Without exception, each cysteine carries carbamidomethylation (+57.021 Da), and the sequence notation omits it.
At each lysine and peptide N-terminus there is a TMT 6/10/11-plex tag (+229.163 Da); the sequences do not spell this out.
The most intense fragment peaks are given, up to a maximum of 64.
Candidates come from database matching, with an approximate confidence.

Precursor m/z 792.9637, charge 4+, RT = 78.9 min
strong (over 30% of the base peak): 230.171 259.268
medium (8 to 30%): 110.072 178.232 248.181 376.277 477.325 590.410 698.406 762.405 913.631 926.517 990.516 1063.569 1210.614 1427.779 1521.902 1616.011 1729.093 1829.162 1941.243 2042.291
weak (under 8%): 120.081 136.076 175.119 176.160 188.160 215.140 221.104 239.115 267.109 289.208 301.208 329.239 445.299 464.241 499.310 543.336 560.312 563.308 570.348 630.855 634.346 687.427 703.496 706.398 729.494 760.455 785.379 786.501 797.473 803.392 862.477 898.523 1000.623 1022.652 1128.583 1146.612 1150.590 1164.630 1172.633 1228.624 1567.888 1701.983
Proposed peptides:
  SM[Oxidation]VAQVEHTIVITKDEPIILTK	0.90
Mods: oxidation on M2
Formula: C134[13C]12H249N30[15N]3O41S
Monoisotopic mass: 3167.8448 Da
Mass error: -6.0 ppm
Bond coverage: 14 of 21
Protein match: Methionine aminopeptidase 2 (mapB, O34484)
Organism: Bacillus subtilis
Measured neutral mass: 3167.826 Da
Order not fixed by the main ion series: S1-M2, V6-E7, I10-V11, T13-E16, P17-I18
Peak identities:
376.277 y1
477.325 y2
590.410 y3
703.496 y4
913.631 y6
1616.011 y10
1729.093 y11
1941.243 y13
2042.291 y14
464.241 b2
563.308 b3
634.346 b4
762.405 b5
990.516 b7
1228.624 b9
570.348 y8-H2O²⁺
499.310 b3-CH4SO
698.406 b5-CH4SO
797.473 b6-CH4SO
926.517 b7-CH4SO
1164.630 b9-CH4SO
1210.614 b9-H2O
289.208 a1
687.427 int ITKD
110.072 imm(H)
230.171 tag ion

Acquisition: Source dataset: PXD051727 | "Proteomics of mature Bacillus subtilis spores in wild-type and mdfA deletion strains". The sample was obtained from Bacillus subtilis PY79. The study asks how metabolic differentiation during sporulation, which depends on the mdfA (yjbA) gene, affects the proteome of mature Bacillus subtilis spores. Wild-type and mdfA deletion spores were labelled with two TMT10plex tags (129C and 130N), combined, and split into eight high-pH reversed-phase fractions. Recorded for this sample: strain: PY79; material: mature spores; extract: high pH reversed-phase peptide fraction; fraction: 5. The digestion used trypsin. The measurements were made on Orbitrap Fusion.